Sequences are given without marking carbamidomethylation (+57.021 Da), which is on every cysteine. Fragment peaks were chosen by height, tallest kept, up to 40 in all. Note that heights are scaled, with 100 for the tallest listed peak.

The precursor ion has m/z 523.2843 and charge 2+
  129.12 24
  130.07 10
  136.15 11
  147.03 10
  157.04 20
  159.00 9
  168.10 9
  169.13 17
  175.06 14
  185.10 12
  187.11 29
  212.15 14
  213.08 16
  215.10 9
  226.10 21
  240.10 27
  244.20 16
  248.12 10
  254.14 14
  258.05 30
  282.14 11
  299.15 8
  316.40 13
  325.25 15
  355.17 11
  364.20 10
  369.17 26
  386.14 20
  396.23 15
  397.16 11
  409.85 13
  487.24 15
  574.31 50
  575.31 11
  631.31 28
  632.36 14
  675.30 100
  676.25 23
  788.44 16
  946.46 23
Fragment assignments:
a(2)	129.12
b(2)	157.04
y(1)	175.06
b(3)-H2O	240.10
b(3)	258.05
y(3)-NH3	369.17
y(3)	386.14
y(4)	487.24
y(5)	574.31
y(5) M+1	575.31
y(6)	675.30
y(6) M+1	676.25
y(7)	788.44
y(9)	946.46
Best hit: VGTITSTPNR [99%]
Chemical formula: C43H76N14O16 | Explained intensity: 53% | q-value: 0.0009 | Source protein: Protein phosphatase 1H (Ppm1h, Q5M821) | Species: Rattus norvegicus | Stretches of unproven order: P8-N9

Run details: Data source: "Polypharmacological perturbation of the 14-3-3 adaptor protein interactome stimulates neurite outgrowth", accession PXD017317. Sampled organism(s): Rattus norvegicus. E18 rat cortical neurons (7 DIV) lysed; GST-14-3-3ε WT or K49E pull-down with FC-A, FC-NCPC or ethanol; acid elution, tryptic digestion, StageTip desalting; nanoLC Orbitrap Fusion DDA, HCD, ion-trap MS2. Sample details: material: cortical neuron lysate; time: 7 days in vitro; extract: GST-14-3-3 epsilon pull-down. For digestion, trypsin was used. Measurements were performed with Orbitrap Fusion as the instrument. The fragment scans are low resolution (about ±0.5 m/z).